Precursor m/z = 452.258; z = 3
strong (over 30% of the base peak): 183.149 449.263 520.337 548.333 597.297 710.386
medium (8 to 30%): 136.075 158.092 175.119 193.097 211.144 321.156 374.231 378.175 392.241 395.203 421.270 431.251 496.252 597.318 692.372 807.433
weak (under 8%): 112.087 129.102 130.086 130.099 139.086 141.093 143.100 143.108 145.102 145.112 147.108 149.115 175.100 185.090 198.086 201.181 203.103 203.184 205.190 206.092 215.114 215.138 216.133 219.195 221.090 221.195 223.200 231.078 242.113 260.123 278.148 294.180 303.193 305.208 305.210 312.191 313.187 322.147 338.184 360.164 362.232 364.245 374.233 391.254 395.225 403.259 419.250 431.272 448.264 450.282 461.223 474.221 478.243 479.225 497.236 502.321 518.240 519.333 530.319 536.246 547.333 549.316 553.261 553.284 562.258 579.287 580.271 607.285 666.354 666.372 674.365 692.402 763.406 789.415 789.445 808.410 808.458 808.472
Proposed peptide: [iTRAQ8plex]-SGVPLTTGYR, 99%
PTMs: an iTRAQ 8-plex tag on the N-terminus | Calculated mass: 1353.7559 Da | Bonds covered: 9 of 9 | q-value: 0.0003 | Protein: Titin (TTN, A0ABI8A553) | Position in protein: 1109-1118 | Observed mass: 1353.752 Da | Residues the ladder does not order: none
Annotation: immonium R-NH3 at 112.09 | immonium Y at 136.08 | y1-NH3+ at 158.09 | y1+ at 175.12 | int(PL-CO) at 183.15 | int(TT-H2O) at 185.09 | int(GY-CO) at 193.10 | int(TT) at 203.10 | int(PL) at 211.14 | int(LT) at 215.14 | int(GY) at 221.09 | int(TTG-H2O) at 242.11 | int(TTG) at 260.12 | int(PLT-H2O) at 294.18 | intact tag at 305.21 | int(PLT) at 312.19 | y2-NH3+ at 321.16 | y2+ at 338.18 | a1+ at 364.25 | y3-NH3+ at 378.18 | b1+ at 392.24 | y3+ at 395.20 | a2+ at 421.27 | b2-H2O+ at 431.25 | b2+ at 449.26 | y4-H2O+ at 478.24 | y4-NH3+ at 479.23 | y4+ at 496.25 | a3+ at 520.34 | b3-H2O+ at 530.32 | b3+ at 548.33 | y5-H2O+ at 579.29 | y5-NH3+ at 580.27 | y5+ at 597.30 | y6-H2O+ at 692.37 | y6+ at 710.39 | y7-H2O+ at 789.42 | y7+ at 807.43

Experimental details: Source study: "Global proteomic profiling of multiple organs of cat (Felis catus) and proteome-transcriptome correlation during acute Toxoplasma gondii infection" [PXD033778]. The sample derives from Felis catus. Conditions of this sample: time: 7 days post-infection. Protease: trypsin. The data come from TripleTOF 5600.